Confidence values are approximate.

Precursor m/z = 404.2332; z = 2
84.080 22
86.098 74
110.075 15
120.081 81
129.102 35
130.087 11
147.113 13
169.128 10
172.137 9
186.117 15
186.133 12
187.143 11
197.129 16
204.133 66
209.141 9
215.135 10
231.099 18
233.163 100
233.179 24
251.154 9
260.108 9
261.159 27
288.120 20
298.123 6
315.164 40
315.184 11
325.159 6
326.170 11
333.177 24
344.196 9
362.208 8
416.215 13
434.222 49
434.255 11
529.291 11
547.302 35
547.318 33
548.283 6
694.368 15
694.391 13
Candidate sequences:
1. LFITEGK: very high, 99%
Elemental formula: C38H62N8O11 | Monoisotopic mass: 806.4538 Da | Precursor error: -2.4 ppm | Cleavages seen: 6 of 6 | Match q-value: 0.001 | Protein: Ribokinase (rbsK, P36945) | Order taken from the database: none
What each peak is:
84.080 → immonium K-17
86.098 → immonium L/I
120.081 → immonium F
129.102 → y1-18
130.087 → y1-17
147.113 → y1
204.133 → y2
233.163 → a2
261.159 → b2
288.120 → internal TEG
315.164 → y3-18
333.177 → y3
344.196 → internal FIT-18
362.208 → internal FIT
416.215 → y4-18
434.222 → y4
529.291 → y5-18
547.302 → y5
694.368 → y6

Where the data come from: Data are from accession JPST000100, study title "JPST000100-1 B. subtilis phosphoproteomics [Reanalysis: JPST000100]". The sample comes from Bacillus subtilis. Bacterial protein digestion, phosphopeptide enrichment, LC-MS/MS on a TripleTOF 5600. Experimental condition: extract: phosphopeptide enrichment. The sample was digested using trypsin. Tandem mass spectra were obtained on TripleTOF 5600.